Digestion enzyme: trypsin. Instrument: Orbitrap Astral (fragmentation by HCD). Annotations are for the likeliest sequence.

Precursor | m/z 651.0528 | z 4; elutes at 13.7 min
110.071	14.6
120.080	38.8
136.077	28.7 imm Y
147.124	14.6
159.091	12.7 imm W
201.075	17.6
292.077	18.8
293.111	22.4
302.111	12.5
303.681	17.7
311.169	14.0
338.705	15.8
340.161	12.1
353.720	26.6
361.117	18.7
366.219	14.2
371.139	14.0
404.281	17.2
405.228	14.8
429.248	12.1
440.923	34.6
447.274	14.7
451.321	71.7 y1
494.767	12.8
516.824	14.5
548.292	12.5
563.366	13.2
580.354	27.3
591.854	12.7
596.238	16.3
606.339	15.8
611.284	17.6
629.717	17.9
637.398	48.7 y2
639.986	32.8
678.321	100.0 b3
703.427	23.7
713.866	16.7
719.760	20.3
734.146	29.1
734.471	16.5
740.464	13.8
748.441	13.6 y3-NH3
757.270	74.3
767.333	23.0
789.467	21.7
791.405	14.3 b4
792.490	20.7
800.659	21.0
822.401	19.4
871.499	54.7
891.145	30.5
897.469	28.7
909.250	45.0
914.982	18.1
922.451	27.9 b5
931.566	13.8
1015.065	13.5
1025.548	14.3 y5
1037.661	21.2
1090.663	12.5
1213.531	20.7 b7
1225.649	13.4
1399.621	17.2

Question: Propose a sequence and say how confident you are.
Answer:
* [TMTpro]-EEDIMC[Carbamidomethyl]MYEAEMQWK[TMTpro] (0.99)

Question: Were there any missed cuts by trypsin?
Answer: None were missed.

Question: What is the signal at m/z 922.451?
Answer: The ion b5 gives the peak at m/z 922.451; it corresponds to the first 5 residues (EEDIM), charge 1+.